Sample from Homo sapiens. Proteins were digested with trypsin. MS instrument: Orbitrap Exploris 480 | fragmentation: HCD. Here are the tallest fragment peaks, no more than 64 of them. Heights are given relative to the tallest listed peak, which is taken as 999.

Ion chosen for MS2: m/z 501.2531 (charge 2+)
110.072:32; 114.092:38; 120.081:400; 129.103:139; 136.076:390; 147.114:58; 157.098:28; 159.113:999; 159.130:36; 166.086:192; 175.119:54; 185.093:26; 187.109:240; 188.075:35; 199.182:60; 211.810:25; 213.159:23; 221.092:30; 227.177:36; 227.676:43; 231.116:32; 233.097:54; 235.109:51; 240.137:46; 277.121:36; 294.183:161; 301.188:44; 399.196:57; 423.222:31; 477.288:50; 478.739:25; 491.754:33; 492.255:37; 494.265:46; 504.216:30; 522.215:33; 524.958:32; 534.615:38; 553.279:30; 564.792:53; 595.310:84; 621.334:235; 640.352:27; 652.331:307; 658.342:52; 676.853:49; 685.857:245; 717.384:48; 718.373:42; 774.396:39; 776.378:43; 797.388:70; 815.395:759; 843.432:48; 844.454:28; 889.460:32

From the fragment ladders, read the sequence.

The precursor ion (m/z 501.2531, charge 2+) has a neutral mass of 1000.492 Da.

The y-ion series, read from the C-terminus, with a start of 19.018 (water plus a proton):
y1 147.114: +128.096 = K
y2 294.183: +147.069 = F
y3 423.222: +129.039 = E
y4 494.265: +71.043 = A
y5 595.310: +101.045 = T
y6 652.331: +57.021 = G
y7 815.395: +163.064 = Y
What remains between the final y ion and the whole peptide (MH+)? 186.10 = a gap that may be S + V (this step gives no order)

Together the steps give {186.10}YGTAEFK, with each open stretch written as its mass.

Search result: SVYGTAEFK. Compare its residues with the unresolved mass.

186.10 Da is SV, whose residues add up to 186.100.
Total: 1000.487 Da calculated, 1000.492 Da from the precursor.

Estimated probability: 99%
Ion assignments: 147.114 [y1+], 294.183 [y2+], 423.222 [y3+], 494.265 [y4+], 595.310 [y5+], 652.331 [y6+], 815.395 [y7+], 187.109 [b2+], 129.103 [y1-H2O+], 797.388 [y7-H2O+], 399.196 [y7-H2O++], 159.113 [a2+], 221.092 [YG internal], 277.121 [EF internal], 120.081 [immonium F], 136.076 [immonium Y]